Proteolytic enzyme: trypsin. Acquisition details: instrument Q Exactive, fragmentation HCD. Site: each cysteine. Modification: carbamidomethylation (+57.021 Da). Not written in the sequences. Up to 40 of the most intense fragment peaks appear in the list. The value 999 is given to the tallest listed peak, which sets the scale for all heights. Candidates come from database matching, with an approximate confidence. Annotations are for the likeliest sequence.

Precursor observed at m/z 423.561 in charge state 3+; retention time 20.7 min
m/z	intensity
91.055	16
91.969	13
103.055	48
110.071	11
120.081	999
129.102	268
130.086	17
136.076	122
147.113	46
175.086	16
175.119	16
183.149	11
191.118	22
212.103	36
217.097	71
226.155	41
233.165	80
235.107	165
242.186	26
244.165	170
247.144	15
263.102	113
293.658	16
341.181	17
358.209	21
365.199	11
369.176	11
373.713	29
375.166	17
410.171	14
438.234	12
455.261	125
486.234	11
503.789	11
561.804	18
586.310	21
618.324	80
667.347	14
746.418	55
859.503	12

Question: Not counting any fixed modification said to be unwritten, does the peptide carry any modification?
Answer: Negative.

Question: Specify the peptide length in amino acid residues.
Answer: 10 residues in total.

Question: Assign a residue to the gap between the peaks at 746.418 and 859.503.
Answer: The match is leucine or isoleucine (L/I): gap 113.085, residue mass 113.084.

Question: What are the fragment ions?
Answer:
147.113 y1
244.165 y2
358.209 y3
455.261 y4
618.324 y5
746.418 y6
373.713 y6 2+
859.503 y7
503.789 y8 2+
263.102 b2
410.171 b3
129.102 y1-H2O
130.086 y1-NH3
226.155 y2-H2O
341.181 y3-NH3
438.234 y4-NH3
365.199 y6-NH3 2+
235.107 a2
212.103 PN internal
242.186 IK internal
375.166 YPN internal
120.081 immonium F
136.076 immonium Y

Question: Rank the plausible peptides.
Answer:
1. FDFIKYPNPK, probability 0.99

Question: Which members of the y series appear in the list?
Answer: y1, y2, y3, y4, y5, y6, y7 and y8.

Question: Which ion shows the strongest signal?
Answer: The ion immonium F gives the peak at m/z 120.081; it corresponds to the immonium ion of phenylalanine.